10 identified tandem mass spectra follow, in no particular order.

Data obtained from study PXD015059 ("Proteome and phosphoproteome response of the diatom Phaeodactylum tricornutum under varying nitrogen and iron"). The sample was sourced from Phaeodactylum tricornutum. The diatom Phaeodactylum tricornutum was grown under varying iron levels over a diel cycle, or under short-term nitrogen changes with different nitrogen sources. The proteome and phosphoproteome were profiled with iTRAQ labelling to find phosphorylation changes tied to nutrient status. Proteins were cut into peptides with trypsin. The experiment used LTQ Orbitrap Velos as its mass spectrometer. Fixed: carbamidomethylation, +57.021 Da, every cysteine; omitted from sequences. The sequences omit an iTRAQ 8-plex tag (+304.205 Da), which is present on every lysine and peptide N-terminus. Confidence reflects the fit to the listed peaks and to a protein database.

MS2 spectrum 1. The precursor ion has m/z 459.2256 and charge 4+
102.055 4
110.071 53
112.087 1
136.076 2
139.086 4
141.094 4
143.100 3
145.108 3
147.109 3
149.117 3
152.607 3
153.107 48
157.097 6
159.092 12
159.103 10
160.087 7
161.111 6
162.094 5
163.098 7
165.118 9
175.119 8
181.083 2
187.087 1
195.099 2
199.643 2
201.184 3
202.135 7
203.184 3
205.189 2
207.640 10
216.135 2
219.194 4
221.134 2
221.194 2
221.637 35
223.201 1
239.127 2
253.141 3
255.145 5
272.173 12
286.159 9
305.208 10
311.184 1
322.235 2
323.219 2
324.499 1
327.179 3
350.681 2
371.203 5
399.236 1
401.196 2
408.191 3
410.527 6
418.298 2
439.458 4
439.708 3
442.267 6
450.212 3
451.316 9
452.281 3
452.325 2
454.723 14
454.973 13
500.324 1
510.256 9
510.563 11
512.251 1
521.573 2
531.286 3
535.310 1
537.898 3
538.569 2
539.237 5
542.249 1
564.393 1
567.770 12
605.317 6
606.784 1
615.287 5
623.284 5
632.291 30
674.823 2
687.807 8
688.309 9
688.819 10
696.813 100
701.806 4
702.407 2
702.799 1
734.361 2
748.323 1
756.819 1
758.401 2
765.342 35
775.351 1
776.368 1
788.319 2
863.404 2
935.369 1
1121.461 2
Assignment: HEEDREEFWPR, 0.99
Error: -0.9 ppm | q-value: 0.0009 | Source protein: CS domain-containing protein (PHATRDRAFT_42757, B7FPF4) | Residues whose order the peaks leave open: none
Annotation: 102.055 immonium E | 110.071 immonium H | 112.087 immonium R-NH3 | 159.092 immonium W | 175.119 y1 | 221.637 b1²⁺ | 255.145 y2-NH3 | 272.173 y2 | 286.159 b2²⁺ | 324.499 b5³⁺ | 350.681 b3²⁺ | 408.191 b4²⁺ | 410.527 b7³⁺ | 442.267 b1 | 454.723 parent-H2O⁴⁺ | 454.973 parent-NH3⁴⁺ | 510.256 y7²⁺ | 521.573 b9³⁺ | 542.249 b6-NH3²⁺ | 567.770 y8²⁺ | 605.317 y4 | 606.784 b7-NH3²⁺ | 615.287 b7²⁺ | 623.284 y9-H2O²⁺ | 632.291 y9²⁺ | 687.807 y10-H2O²⁺ | 688.309 y10-NH3²⁺ | 688.819 b8²⁺ | 696.813 y10²⁺ | 734.361 y5 | 863.404 y6

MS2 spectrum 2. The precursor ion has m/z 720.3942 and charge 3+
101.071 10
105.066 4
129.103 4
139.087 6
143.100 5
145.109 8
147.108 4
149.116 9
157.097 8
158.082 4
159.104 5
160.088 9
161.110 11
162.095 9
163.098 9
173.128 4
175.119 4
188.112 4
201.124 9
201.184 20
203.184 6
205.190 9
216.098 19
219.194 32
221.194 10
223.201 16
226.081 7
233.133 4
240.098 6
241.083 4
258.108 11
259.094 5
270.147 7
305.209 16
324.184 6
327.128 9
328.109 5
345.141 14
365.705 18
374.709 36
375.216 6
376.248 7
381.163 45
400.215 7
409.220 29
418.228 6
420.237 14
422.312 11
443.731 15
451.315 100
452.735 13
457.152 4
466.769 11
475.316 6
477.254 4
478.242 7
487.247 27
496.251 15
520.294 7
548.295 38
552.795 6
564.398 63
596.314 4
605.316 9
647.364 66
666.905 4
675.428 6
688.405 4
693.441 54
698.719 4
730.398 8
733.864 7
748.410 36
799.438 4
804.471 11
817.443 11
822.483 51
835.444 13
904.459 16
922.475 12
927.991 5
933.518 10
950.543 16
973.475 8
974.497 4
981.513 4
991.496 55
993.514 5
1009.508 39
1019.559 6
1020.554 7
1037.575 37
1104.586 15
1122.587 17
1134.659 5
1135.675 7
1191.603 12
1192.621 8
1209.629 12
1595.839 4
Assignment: DGAVTSSSLSQEELK, 0.99
Error: +1.3 ppm | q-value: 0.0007 | Source protein: Uncharacterized protein (PHATR_46709, B5Y3J3) | Residues whose order the peaks leave open: none
Annotation: 101.071 immonium Q | 173.128 int(VT-CO) | 201.124 int(VT) | 216.098 int(SQ) | 240.098 int(QE-H2O) | 258.108 int(QE) | 305.209 whole tag | 327.128 int(SQE-H2O) | 345.141 int(SQE) | 420.237 b1 | 451.315 y1 | 466.769 y5-H2O²⁺ | 477.254 b2 | 520.294 a3 | 548.295 b3 | 564.398 y2 | 647.364 b4 | 675.428 y3-H2O | 693.441 y3 | 730.398 b5-H2O | 748.410 b5 | 804.471 y4-H2O | 822.483 y4 | 835.444 b6 | 904.459 b7-H2O | 922.475 b7 | 933.518 y5-NH3 | 950.543 y5 | 981.513 a8 | 991.496 b8-H2O | 1009.508 b8 | 1019.559 y6-H2O | 1020.554 y6-NH3 | 1037.575 y6 | 1104.586 b9-H2O | 1122.587 b9 | 1191.603 b10-H2O | 1209.629 b10

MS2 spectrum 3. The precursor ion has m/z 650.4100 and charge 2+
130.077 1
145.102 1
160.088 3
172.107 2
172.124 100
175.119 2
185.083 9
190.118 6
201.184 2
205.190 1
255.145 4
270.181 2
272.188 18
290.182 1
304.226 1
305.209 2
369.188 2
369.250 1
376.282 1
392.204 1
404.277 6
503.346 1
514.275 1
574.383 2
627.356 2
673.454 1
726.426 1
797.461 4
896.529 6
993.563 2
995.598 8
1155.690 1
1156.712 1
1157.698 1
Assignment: VVAVIQNPR, 0.99
Error: +5.9 ppm | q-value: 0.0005 | Source protein: 40S ribosomal protein S18 (PHATRDRAFT_30486, B7GB86) | Residues whose order the peaks leave open: Q6-P8
Annotation: 175.119 y1 | 255.145 y2-NH3 | 369.188 y3-NH3 | 376.282 a1 | 404.277 b1 | 503.346 b2 | 514.275 y4 | 574.383 b3 | 627.356 y5 | 673.454 b4 | 726.426 y6 | 797.461 y7 | 896.529 y8

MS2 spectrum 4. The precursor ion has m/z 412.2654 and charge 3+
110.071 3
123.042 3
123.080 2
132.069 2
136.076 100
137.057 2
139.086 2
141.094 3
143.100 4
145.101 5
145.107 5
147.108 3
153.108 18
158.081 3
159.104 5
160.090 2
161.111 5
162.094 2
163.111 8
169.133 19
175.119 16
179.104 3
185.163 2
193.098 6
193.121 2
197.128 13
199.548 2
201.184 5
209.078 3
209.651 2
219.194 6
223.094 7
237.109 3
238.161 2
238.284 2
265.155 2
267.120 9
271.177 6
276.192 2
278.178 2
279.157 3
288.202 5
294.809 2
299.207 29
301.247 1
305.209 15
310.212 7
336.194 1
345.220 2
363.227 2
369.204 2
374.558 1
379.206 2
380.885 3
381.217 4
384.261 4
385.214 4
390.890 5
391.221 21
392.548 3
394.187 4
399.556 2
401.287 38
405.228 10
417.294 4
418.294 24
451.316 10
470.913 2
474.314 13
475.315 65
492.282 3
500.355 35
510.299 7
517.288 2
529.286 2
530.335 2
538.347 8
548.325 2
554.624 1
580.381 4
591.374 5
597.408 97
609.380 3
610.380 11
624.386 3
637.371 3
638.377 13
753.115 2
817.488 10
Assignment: IGYPVLIR, 0.99
Error: -0.7 ppm | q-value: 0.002 | Source protein: Carbamoyl-phosphate synthase (glutamine-hydrolyzing) (PTTT1_LOCUS19455, A0A8J9TBH4) | Residues whose order the peaks leave open: none
Annotation: 136.076 immonium Y | 169.133 int(PV-CO) | 175.119 y1 | 197.128 int(PV) | 271.177 y2-NH3 | 288.202 y2 | 299.207 y5²⁺ | 305.209 whole tag | 310.212 int(PVL) | 384.261 y3-NH3 | 401.287 y3 | 418.294 b1 | 475.315 b2 | 500.355 y4 | 580.381 y5-NH3 | 597.408 y5 | 610.380 a3 | 638.377 b3 | 817.488 y7

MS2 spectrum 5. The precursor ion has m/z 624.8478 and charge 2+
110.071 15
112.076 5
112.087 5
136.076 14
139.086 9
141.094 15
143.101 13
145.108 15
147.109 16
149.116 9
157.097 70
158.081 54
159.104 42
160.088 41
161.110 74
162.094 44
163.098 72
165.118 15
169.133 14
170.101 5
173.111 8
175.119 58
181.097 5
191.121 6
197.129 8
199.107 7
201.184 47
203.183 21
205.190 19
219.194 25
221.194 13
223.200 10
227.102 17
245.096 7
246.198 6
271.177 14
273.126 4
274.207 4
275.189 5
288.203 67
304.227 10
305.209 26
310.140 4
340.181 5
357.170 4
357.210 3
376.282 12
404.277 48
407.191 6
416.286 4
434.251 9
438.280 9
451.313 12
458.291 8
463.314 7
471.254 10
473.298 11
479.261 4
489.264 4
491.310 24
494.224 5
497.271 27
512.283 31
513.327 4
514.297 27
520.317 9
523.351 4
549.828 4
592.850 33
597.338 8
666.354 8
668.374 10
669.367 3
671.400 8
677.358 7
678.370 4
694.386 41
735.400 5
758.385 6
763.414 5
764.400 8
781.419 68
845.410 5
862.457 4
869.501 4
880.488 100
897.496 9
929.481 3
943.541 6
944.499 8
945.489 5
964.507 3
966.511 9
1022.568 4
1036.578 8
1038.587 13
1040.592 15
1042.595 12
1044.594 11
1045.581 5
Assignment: VSPM(ox)PEIR, 0.98
Error: -3.2 ppm | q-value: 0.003 | Source protein: Uncharacterized protein (PTTT1_LOCUS53876, A0A8J9XAH3) | Residues whose order the peaks leave open: P3-M4, P5-E6
Annotation: 112.087 immonium R-NH3 | 175.119 y1 | 271.177 y2-NH3 | 288.203 y2 | 376.282 a1 | 404.277 b1 | 463.314 a2 | 473.298 b2-H2O | 491.310 b2 | 497.271 y4-NH3 | 514.297 y4 | 592.850 parent-CH4SO²⁺ | 597.338 y5-CH4SO | 671.400 b4-CH4SO | 694.386 y6-CH4SO | 735.400 b4 | 758.385 y6 | 781.419 y7-CH4SO | 845.410 y7 | 897.496 b6-CH4SO

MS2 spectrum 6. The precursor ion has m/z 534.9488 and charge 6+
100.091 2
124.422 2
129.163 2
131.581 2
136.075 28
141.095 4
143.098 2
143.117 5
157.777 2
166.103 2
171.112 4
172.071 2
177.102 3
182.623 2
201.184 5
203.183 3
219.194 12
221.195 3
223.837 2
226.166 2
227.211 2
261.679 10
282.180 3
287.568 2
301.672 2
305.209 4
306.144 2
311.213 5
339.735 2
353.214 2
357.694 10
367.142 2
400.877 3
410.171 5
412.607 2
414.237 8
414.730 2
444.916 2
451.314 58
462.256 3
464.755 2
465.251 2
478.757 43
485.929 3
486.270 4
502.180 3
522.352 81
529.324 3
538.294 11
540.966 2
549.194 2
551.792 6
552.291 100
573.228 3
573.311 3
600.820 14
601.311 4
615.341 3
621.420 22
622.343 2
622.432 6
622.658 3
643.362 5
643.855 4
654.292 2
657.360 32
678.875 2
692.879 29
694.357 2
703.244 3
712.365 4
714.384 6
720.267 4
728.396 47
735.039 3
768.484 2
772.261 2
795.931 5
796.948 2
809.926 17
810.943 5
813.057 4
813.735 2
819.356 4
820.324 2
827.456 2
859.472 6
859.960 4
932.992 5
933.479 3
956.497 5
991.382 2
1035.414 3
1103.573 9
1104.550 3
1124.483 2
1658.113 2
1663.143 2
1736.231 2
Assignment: NTGHLEFPLAAYVM(ox)AGSADNGFVAK, 0.99
Error: -1.4 ppm | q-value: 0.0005 | Source protein: Uncharacterized protein (PTTT1_LOCUS37588, A0A8J9X4X0) | Residues whose order the peaks leave open: N1-H4, A15-G21
Annotation: 136.075 immonium Y | 143.117 int(VA-CO) | 171.112 int(VA) | 172.071 int(NG) | 226.166 y1²⁺ | 261.679 y2²⁺ | 282.180 int(PLA) | 305.209 whole tag | 306.144 int(AAY) | 311.213 y3²⁺ | 353.214 int(PLAA) | 357.694 b4²⁺ | 410.171 int(YVM(ox)) | 414.237 b5²⁺ | 451.314 y1 | 478.757 b6²⁺ | 522.352 y2 | 552.291 b7²⁺ | 600.820 b8²⁺ | 621.420 y3 | 657.360 b9²⁺ | 692.879 b10²⁺ | 714.384 b4 | 728.396 b11²⁺ | 768.484 y4 | 809.926 b12²⁺ | 827.456 b5 | 859.472 b13²⁺ | 932.992 b14²⁺ | 956.497 b6 | 1103.573 b7

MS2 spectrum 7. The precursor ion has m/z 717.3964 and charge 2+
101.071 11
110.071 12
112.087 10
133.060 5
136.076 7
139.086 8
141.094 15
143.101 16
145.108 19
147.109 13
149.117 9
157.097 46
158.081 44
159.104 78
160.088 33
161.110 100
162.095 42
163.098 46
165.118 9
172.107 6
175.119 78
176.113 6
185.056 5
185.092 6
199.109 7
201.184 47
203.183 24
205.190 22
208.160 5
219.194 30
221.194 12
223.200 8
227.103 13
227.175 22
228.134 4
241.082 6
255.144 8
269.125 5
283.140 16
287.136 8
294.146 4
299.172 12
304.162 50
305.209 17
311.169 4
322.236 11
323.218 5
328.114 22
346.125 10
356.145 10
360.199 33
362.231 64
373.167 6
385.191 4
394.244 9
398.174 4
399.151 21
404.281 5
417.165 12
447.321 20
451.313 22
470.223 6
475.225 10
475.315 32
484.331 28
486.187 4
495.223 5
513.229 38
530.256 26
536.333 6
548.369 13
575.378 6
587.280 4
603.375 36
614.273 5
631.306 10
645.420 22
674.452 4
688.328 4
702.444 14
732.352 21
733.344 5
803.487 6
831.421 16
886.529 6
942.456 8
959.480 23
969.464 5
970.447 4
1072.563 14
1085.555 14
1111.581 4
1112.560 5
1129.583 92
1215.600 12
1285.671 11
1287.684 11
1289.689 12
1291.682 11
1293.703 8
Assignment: GIQVTTPEER, 0.99
Error: -3.2 ppm | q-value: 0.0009 | Source protein: Uncharacterized protein (PTTT1_LOCUS7182, A0A8J9SFF1) | Residues whose order the peaks leave open: P7-E8
Annotation: 101.071 immonium Q | 112.087 immonium R-NH3 | 175.119 y1 | 287.136 y2-NH3 | 304.162 y2 | 356.145 int(PEE) | 362.231 b1 | 447.321 a2 | 475.315 b2 | 513.229 y4-NH3 | 530.256 y4 | 575.378 a3 | 603.375 b3 | 614.273 y5-NH3 | 631.306 y5 | 674.452 a4 | 702.444 b4 | 732.352 y6 | 803.487 b5 | 831.421 y7 | 886.529 b6-H2O | 942.456 y8-NH3 | 959.480 y8 | 1072.563 y9

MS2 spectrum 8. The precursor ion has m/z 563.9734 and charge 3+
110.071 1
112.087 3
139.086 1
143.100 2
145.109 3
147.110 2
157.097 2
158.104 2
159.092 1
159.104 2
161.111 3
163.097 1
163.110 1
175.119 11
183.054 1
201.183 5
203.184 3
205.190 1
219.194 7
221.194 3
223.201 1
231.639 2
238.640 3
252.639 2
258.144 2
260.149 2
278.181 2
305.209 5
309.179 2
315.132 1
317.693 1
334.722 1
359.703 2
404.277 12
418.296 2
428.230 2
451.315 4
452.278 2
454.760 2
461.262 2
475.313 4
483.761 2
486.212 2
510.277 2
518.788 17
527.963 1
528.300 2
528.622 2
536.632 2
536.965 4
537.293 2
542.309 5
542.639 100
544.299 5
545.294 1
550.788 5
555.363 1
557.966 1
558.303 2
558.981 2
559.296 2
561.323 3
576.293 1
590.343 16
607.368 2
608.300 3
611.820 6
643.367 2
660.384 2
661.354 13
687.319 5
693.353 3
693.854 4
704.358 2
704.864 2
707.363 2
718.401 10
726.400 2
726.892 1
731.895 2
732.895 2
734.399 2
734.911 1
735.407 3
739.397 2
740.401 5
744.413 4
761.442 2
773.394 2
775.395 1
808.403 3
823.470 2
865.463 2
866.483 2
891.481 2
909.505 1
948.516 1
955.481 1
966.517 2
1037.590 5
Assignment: VADQFTVM(ox)FRR, 0.99
Error: +0.5 ppm | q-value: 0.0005 | Residues whose order the peaks leave open: V7-R10
Annotation: 112.087 immonium R-NH3 | 175.119 y1 | 305.209 whole tag | 404.277 b1 | 461.262 y3-NH3 | 475.313 b2 | 518.788 y8-CH4SO²⁺ | 542.639 parent-CH4SO³⁺ | 550.788 y8²⁺ | 557.966 parent-H2O³⁺ | 558.303 parent-NH3³⁺ | 561.323 y4-CH4SO | 590.343 b3 | 608.300 y9²⁺ | 707.363 y5-NH3 | 718.401 b4 | 761.442 y6-CH4SO | 808.403 y6-NH3 | 865.463 b5 | 948.516 b6-H2O | 955.481 y7-NH3 | 966.517 b6

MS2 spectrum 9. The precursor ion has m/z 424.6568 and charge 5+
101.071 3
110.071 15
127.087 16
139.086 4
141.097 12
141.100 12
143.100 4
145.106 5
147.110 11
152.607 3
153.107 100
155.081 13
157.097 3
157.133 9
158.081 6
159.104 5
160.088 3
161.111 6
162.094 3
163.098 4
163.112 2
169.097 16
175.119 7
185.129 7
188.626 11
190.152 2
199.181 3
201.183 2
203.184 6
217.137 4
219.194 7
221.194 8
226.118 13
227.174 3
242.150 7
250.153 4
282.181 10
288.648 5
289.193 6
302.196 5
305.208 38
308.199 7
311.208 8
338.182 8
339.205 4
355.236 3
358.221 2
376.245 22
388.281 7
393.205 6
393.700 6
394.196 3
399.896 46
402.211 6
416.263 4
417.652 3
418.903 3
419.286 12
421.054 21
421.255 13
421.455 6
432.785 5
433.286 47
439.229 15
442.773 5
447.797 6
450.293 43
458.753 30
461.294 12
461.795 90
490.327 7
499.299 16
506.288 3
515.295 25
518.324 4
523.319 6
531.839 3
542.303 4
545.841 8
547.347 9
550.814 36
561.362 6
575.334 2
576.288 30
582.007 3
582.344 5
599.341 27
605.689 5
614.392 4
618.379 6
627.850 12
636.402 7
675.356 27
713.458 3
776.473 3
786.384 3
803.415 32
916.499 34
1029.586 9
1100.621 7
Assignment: AGKGPAILQVHTYR, 0.99
Error: -2.2 ppm | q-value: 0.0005 | Source protein: Transketolase-like pyrimidine-binding domain-containing protein (PTTT1_LOCUS10508, A0A8J9SH34) | Residues whose order the peaks leave open: G2-K3
Annotation: 101.071 immonium Q | 110.071 immonium H | 127.087 int(GP-CO) | 155.081 int(GP) | 157.133 int(AI-CO) | 169.097 int(PA) | 175.119 y1 | 185.129 int(AI) | 199.181 int(IL-CO) | 226.118 int(GPA) | 227.174 int(IL) | 242.150 int(LQ) | 282.181 int(PAI) | 288.648 y4²⁺ | 338.182 y2 | 339.205 int(GPAI) | 355.236 int(ILQ) | 376.245 b1 | 393.205 y6-H2O²⁺ | 393.700 y6-NH3²⁺ | 399.896 y10³⁺ | 402.211 y6²⁺ | 418.903 y11³⁺ | 421.054 parent-H2O⁵⁺ | 421.255 parent-NH3⁵⁺ | 421.455 parent-NH3⁵⁺ 13C | 433.286 b3²⁺ | 439.229 y3 | 458.753 y7²⁺ | 461.795 b4²⁺ | 490.327 int(GK) | 506.288 y8-H2O²⁺ | 515.295 y8²⁺ | 542.303 y9-NH3²⁺ | 545.841 b6²⁺ | 547.347 int(GKG) | 550.814 y9²⁺ | 576.288 y4 | 582.007 y13³⁺ | 582.344 y13³⁺ 13C | 599.341 y10²⁺ | 627.850 y11²⁺ | 675.356 y5 | 786.384 y6-NH3 | 803.415 y6 | 916.499 y7 | 1029.586 y8 | 1100.621 y9

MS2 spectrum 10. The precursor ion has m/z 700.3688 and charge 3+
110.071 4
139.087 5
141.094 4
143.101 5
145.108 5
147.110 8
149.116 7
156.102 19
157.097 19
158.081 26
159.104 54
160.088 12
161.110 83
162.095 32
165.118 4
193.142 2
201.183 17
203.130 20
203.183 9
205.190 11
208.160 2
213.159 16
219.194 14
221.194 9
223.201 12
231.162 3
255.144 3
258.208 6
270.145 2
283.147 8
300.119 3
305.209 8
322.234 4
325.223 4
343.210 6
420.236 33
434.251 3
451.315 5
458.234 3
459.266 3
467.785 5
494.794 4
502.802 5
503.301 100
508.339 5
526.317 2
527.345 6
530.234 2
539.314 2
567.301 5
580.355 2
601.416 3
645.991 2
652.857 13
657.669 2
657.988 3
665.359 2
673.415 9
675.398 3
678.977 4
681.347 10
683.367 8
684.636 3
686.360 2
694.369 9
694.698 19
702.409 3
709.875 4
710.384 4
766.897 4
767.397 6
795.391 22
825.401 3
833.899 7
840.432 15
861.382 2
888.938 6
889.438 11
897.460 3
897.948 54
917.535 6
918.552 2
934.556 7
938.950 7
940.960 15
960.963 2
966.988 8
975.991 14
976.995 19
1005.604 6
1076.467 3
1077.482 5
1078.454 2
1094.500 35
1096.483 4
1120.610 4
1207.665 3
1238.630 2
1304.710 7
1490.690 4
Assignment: DFNNPSDAPTREK, 0.99
Error: -2.8 ppm | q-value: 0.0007 | Source protein: Uncharacterized protein (PTTT1_LOCUS39335, A0A8J9X6U3) | Residues whose order the peaks leave open: P9-R11
Annotation: 270.145 int(APT) | 300.119 int(PSD) | 305.209 whole tag | 420.236 b1 | 451.315 y1 | 459.266 y5-NH3²⁺ | 467.785 y5²⁺ | 494.794 y6-NH3²⁺ | 503.301 y6²⁺ | 539.314 a2 | 567.301 b2 | 580.355 y2 | 652.857 y9²⁺ | 681.347 b3 | 694.369 parent-H2O³⁺ | 694.698 parent-NH3³⁺ | 709.875 y10²⁺ | 766.897 y11²⁺ | 767.397 a4 | 795.391 b4 | 840.432 y12²⁺ | 917.535 y5-NH3 | 934.556 y5 | 1005.604 y6 | 1077.482 b7-NH3 | 1094.500 b7 | 1120.610 y7 | 1207.665 y8 | 1304.710 y9